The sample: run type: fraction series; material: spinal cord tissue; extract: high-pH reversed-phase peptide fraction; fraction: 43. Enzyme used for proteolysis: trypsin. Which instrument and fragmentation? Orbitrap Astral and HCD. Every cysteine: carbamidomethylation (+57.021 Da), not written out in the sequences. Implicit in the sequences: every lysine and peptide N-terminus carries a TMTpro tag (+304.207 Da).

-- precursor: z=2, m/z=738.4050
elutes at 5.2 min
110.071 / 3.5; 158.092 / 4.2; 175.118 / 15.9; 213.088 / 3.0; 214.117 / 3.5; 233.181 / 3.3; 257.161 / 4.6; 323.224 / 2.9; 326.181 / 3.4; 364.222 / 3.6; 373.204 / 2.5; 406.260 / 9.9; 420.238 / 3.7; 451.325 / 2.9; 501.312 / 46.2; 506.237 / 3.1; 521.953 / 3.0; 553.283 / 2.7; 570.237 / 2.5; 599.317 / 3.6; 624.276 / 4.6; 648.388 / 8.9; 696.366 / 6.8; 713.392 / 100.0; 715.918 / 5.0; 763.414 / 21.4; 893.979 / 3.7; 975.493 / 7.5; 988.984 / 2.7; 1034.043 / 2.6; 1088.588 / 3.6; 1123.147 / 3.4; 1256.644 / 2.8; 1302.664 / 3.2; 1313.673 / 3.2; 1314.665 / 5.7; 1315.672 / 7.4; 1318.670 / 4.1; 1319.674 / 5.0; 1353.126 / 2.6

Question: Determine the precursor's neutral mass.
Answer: The neutral mass is 1474.795 Da, from (m/z − 1.00728) × 2.

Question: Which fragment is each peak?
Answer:
| m/z | ion |
|---|---|
| 175.12 | y1 +R |
| 501.31 | y4 +LNV |
| 713.39 | y6 +PD |
| 406.26 | b1 +T |
| 648.39 | b3 +LE |
| 763.41 | b4 +D |
| 975.49 | b6 +PD |
| 1088.59 | b7 +L |
| 158.09 | y1-NH3 |
| 257.16 | y2-NH3 |
| 599.32 | y5-NH3 |
| 696.37 | y6-NH3 |
| 213.09 | internal-DP |
| 214.12 | internal-NV |

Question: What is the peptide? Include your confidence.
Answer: TLEDPDLNVR [firm]

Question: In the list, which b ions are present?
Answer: b1, b3, b4, b6 and b7.

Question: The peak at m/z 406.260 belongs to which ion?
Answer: The ion b1 gives the peak at m/z 406.260; it corresponds to the first residue (T), charge 1+.